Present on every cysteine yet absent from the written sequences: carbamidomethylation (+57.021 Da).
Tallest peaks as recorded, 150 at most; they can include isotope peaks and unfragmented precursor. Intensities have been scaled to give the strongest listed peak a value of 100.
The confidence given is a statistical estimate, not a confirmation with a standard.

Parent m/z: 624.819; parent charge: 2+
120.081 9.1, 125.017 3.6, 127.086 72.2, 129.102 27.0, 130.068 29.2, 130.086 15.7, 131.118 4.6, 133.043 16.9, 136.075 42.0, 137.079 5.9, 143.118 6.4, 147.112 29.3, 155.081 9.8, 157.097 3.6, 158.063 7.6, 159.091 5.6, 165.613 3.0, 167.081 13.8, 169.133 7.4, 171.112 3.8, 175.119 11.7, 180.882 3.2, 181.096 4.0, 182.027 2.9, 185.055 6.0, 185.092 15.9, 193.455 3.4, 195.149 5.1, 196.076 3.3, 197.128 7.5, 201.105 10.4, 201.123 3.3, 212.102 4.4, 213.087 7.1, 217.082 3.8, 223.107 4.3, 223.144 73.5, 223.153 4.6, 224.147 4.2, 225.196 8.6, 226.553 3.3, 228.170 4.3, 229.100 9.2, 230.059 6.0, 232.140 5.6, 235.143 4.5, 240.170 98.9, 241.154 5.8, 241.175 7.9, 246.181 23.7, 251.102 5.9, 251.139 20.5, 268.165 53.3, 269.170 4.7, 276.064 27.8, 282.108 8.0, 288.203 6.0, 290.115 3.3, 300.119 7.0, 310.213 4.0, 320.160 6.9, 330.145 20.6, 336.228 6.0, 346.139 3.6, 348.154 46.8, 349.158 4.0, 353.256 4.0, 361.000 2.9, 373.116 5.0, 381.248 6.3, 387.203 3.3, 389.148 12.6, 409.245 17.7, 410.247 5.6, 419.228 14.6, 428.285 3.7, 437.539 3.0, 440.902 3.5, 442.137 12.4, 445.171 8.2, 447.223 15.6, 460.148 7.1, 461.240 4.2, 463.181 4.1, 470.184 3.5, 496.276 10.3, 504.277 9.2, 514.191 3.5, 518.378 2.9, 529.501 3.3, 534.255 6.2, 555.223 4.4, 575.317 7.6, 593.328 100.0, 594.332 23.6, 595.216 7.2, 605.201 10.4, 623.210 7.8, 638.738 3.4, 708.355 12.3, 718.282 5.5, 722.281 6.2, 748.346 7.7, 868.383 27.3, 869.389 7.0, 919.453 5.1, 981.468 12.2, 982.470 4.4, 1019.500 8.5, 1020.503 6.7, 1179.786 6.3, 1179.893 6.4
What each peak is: y1 = 147.112 | y2 = 246.181 | y3 = 409.245 | y4 = 496.276 | y5 = 593.328 | y6 = 708.355 | y7 = 868.383 | y8 = 981.468 | b1 = 155.081 | b2 = 268.165 | b3 = 381.248 | y1-H2O = 129.102 | y1-NH3 = 130.086 | y2-H2O = 228.170 | y5-H2O = 575.317 | b2-NH3 = 251.139 | a1 = 127.086 | a2 = 240.170 | a3 = 353.256 | PS-CO internal = 157.097 | PS-H2O internal = 167.081 | PS internal = 185.092 | DP internal = 213.087 | SY-CO internal = 223.107 | SY internal = 251.102 | CD internal = 276.064 | DPS-H2O internal = 282.108 | DPS internal = 300.119 | PSY-H2O internal = 330.145 | PSY internal = 348.154 | CDP internal = 373.116 | LIC internal = 387.203 | ICD internal = 389.148 | PSYV internal = 447.223 | CDPS internal = 460.148 | DPSY internal = 463.181 | imm(C(cam)) = 133.043 | imm(Y) = 136.075 | imm(Y) M+1 = 137.079 | a2 M+1 = 241.175 | b2 M+1 = 269.170 | PSY internal M+1 = 349.158 | y3 M+1 = 410.247 | y5 M+1 = 594.332 | y7 M+1 = 869.389 | y8 M+1 = 982.470
Likeliest peptide: (+26)-QLICDPSYVK
Certainty: 0.90
Share of listed intensity explained: 65% | Backbone bonds with an ion: 9 of 9 | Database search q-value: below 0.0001 | Organism: Homo sapiens | Neutral mass: 1247.623 Da | Order not shown by the fragments: none

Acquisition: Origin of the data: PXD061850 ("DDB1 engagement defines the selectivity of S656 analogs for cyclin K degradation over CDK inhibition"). The sample is from Homo sapiens. The sample: strain: OCI-AML5; material: cells. Protein cleavage by trypsin. Fragmentation: HCD; instrument: Q Exactive HF.